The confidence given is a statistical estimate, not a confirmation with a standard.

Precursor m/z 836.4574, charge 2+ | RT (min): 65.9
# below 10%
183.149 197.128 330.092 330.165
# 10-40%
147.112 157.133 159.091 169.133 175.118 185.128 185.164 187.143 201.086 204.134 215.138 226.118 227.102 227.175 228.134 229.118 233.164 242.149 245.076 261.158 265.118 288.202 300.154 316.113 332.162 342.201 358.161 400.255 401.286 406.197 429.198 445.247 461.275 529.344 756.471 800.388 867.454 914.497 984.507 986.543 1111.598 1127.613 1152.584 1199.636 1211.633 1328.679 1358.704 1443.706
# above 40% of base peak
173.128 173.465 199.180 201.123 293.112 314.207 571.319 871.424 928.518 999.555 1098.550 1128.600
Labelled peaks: 173.128 = a(2); 175.118 = y(1); 201.123 = b(2); 300.154 = internal-AVE; 314.207 = b(3); 461.275 = b(4); 571.319 = y(5); 800.388 = y(7); 871.424 = y(8); 984.507 = y(9); 1098.550 = y(10); 1211.633 = y(11); 1358.704 = y(12)
Call: TVLFINLANDPAVER, probability 0.99
PTMs: none | Share of listed intensity explained: 32% | Backbone bonds with an ion: 9 of 14 | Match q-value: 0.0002 | Order taken from the database: T1-V2, N9-D10, P11-E14
Likely also present: LLDEAQAGDNIGALLR, 2+, precursor 834.95. Ions: 227.175 = b(2); 288.202 = y(2); 342.201 = b(3); 401.286 = y(3); 529.344 = y(5); 756.471 = y(7); 928.518 = y(9); 999.555 = y(10); 1127.613 = y(11)

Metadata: Proteins were subjected to digestion with trypsin. Instrument: Orbitrap Fusion; fragmentation: HCD.